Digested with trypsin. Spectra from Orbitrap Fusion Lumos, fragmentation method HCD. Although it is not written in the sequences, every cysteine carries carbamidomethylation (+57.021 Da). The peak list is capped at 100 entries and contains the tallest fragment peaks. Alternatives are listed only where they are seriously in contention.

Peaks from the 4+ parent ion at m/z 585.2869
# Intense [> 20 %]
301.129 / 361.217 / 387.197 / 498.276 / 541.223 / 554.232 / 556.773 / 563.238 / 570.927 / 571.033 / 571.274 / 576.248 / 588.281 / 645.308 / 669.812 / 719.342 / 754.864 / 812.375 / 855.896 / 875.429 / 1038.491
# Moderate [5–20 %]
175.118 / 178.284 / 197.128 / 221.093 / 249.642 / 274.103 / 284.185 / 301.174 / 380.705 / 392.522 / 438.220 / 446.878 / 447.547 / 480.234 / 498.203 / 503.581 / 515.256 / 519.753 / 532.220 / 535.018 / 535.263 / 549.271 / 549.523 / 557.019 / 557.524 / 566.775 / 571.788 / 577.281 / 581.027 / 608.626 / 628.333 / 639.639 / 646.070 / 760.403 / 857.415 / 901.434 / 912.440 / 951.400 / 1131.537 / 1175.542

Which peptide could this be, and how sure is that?
SGK(+114.04)QLSDAVYHYDYVHSVR
Match confidence: 99%
Runners-up: -

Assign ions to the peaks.
175.118,y1
361.217,y3
498.276,y4
249.642,y4(2+)
760.403,y6
380.705,y6(2+)
875.429,y7
438.220,y7(2+)
1038.491,y8
519.753,y8(2+)
1175.542,y9
588.281,y9(2+)
392.522,y9(3+)
669.812,y10(2+)
446.878,y10(3+)
719.342,y11(2+)
754.864,y12(2+)
503.581,y12(3+)
812.375,y13(2+)
855.896,y14(2+)
570.927,y14(3+)
912.440,y15(2+)
608.626,y15(3+)
549.271,y17(4+)
387.197,b3
515.256,b4
628.333,b5
901.434,b8
857.415,y7-H2O
581.027,prec-NH3(4+)
274.103,SDA internal
301.129,YH internal
541.223,YDYV internal
549.523,y17(4+)+i